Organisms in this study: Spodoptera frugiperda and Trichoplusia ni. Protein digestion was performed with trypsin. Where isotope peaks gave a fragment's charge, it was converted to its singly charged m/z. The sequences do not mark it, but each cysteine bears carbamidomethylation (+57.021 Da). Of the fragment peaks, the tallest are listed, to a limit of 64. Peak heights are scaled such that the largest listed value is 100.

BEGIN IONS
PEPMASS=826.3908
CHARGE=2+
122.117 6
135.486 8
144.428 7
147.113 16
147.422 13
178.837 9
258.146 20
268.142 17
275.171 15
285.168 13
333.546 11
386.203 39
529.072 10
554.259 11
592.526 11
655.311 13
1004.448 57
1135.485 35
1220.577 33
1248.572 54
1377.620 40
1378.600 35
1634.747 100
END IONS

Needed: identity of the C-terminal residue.
K = lysine.

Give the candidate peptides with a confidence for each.
QRPGSEYGEMIEQK, probability 0.99

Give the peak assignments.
{"1004.45": "b9", "1248.57": "b11", "1377.62": "b12", "386.20": "y3-H2O", "1135.49": "b10", "1220.58": "a11", "258.15": "y2-NH3", "268.14": "b2-NH3", "147.11": "y1", "275.17": "y2", "285.17": "b2", "655.31": "b6"}

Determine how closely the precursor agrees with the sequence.
The theoretical m/z is 826.3909, which gives an error of -0.1 ppm.

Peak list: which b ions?
b2, b6, b9, b10, b11 and b12.